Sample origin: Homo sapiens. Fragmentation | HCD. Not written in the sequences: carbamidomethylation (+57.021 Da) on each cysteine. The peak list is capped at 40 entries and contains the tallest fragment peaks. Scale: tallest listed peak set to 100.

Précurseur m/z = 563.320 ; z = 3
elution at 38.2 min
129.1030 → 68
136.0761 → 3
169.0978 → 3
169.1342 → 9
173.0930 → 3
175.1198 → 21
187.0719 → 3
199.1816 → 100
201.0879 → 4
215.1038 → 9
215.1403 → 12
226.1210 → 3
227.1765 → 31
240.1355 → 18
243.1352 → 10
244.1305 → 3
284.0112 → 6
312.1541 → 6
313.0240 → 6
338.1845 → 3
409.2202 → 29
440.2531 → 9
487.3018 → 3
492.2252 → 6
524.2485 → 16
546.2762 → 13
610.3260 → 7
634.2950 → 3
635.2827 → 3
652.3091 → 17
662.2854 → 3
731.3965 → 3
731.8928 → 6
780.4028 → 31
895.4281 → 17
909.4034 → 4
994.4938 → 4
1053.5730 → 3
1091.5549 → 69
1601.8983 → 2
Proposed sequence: LILEKPVDKQDAYR
Estimated confidence: very high
Explained intensity: 74%; Bonds covered: 11 of 13; Source protein: Probable bifunctional dTTP/UTP pyrophosphatase/methyltransferase protein (ASMTL, O95671); Protein positions: 96-109; Species: Homo sapiens; Stretches of unproven order: L3-E4
Interpreted peaks: 175.12 y1; 338.18 y2; 409.22 y3; 524.25 y4; 652.31 y5; 780.40 y6; 895.43 y7; 994.49 y8; 1091.55 y9; 546.28 y9(2+); 610.33 y10(2+); 731.40 y12(2+); 227.18 b2; 634.30 y5-H2O; 635.28 y5-NH3; 199.18 a2; 187.07 internal DA; 215.10 internal VD; 215.14 internal LE-CO; 243.14 internal LE; 244.13 internal DK; 312.15 internal PVD; 440.25 internal KPVD; 136.08 immonium Y